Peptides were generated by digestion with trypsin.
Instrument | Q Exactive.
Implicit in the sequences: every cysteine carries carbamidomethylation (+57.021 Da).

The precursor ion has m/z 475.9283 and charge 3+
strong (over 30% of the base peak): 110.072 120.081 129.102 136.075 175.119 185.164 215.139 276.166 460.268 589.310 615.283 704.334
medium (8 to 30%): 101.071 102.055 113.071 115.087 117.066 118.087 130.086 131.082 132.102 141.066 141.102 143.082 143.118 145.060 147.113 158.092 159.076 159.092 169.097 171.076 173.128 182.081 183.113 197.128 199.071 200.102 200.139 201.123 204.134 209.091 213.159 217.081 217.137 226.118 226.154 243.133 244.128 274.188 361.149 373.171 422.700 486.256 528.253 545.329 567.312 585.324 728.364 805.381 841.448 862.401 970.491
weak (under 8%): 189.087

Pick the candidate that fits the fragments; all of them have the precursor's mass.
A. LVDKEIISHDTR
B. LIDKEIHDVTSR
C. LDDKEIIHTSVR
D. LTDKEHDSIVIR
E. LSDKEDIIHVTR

Which one? A, LVDKEIISHDTR. The b and y ion matches total 9 for A, 1 for B, 2 for C, 2 for D and 3 for E.

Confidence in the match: firm
Peak labels: 276.17 y_2; 175.12 y_1; 185.16 a_2; 615.28 y_5; 110.07 immonium H; 728.36 y_6; 102.06 immonium E; 970.49 y_8; 841.45 y_7; 373.17 internal-DKE; 528.25 y_4; 567.31 b_5-H2O; 585.32 b_5; 158.09 y_1-NH3; 486.26 internal-DKEI; 213.16 b_2
Probably mixed in: SGTDEWVR, 2+, precursor 475.22. Ions: 145.06 b_2; 274.19 y_2; 460.27 y_3; 589.31 y_4; 704.33 y_5; 805.38 y_6; 862.40 y_7